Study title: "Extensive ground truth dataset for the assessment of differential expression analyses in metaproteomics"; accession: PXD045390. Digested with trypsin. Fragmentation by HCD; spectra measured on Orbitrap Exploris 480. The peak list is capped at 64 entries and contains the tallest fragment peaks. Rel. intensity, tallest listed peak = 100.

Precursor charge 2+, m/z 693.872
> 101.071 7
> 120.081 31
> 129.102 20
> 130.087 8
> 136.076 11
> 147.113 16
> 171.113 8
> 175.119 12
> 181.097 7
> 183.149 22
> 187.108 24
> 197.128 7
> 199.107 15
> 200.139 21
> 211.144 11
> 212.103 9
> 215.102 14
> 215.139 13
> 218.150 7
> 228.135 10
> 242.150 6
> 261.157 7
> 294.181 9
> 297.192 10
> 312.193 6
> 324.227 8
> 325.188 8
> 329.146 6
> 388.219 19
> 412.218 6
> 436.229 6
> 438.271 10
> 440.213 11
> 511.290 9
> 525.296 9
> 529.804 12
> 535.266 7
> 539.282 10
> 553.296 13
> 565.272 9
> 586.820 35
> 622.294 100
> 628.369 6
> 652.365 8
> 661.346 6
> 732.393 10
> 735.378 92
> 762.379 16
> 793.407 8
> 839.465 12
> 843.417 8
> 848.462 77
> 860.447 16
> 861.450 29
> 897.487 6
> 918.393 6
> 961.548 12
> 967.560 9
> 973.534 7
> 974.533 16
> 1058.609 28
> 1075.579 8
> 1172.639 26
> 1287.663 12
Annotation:
175.119 → y1 +R
436.229 → y3 +NF
565.272 → y4 +E
622.294 → y5 +G
735.378 → y6 +I
848.462 → y7 +L
961.548 → y8 +I
1058.609 → y9 +P
529.804 → y9²⁺
1172.639 → y11 +GG
586.820 → y11²⁺
1287.663 → y12 +D
215.102 → b2 +VD
329.146 → b4 +GG
539.282 → b6 +PI
652.365 → b7 +L
187.108 → a2
511.290 → a6
171.113 → int. IG
183.149 → int. PI-CO
211.144 → int. PI
212.103 → int. GGP
324.227 → int. PIL
325.188 → int. GGPI
120.081 → imm. F
Top hit: VDGGPILIGENFR
How sure: confident, 99%
Chemical formula: C62H99N17O19; Theoretical neutral mass: 1385.7303 Da; Bond coverage: 10 of 12; Observed mass: 1385.729 Da; Stretches of unproven order: N11-F12
Probably mixed in: DVPTIVNLM[Oxidation]PSGK, charge 2, m/z 693.87; its peaks: y1 147.113, y4 388.219, y7 762.379, y8 861.450, y9 974.533, y10 1075.579